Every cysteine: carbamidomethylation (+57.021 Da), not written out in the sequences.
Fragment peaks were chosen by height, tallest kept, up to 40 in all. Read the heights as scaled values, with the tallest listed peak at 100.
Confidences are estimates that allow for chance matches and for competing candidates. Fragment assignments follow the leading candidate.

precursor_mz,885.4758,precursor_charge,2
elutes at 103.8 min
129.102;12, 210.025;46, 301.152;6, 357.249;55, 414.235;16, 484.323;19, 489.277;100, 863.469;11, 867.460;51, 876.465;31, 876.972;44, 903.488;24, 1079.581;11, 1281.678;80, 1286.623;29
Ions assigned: 489.28 [y4]; 1281.68 [b12]; 867.46 [b8]; 876.97 [p-17^2]; 876.47 [p-18^2]; 1286.62 [y12]; 903.49 [y8]; 484.32 [b4]
Sequence: LTLRPGNDTVVDVQSR
P(correct): 0.60
Close rivals: another sequence or form 0.40

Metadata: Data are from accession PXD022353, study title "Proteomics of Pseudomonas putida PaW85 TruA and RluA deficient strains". The origin of the sample is Pseudomonas putida KT2440. The sample: strain: PaW85 (KT2440 isogenic); material: whole cells; genotype: wild type; medium: M9 glucose + casamino acids; time: mid-log phase. Proteins were proteolysed with trypsin. The instrument was LTQ Orbitrap XL.